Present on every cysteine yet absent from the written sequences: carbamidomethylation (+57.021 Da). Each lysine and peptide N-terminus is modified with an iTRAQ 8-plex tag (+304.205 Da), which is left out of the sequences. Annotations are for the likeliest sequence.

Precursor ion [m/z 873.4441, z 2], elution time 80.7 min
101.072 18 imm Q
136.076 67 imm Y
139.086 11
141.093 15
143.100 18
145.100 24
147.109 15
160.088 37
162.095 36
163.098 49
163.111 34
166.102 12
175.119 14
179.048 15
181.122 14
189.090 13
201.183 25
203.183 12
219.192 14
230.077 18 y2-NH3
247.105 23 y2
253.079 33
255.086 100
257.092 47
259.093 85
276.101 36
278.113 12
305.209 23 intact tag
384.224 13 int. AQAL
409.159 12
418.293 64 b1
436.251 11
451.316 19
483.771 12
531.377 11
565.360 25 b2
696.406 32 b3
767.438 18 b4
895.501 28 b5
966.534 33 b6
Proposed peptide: LFMAQALQEYNN
Match confidence: 99%
Modifications: only the fixed ones
Monoisotopic mass: 1744.8761 Da
Precursor error: -1.4 ppm
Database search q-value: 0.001
Organism: Homo sapiens
Neutral mass: 1744.874 Da
Order not shown by the fragments: L7-Y10

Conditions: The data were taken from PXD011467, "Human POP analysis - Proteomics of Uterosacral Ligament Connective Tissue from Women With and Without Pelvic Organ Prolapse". The sample was prepared from Homo sapiens. Sample conditions: material: uterosacral ligament connective tissue. Protease for the digest: trypsin. Instrument of acquisition: Q Exactive.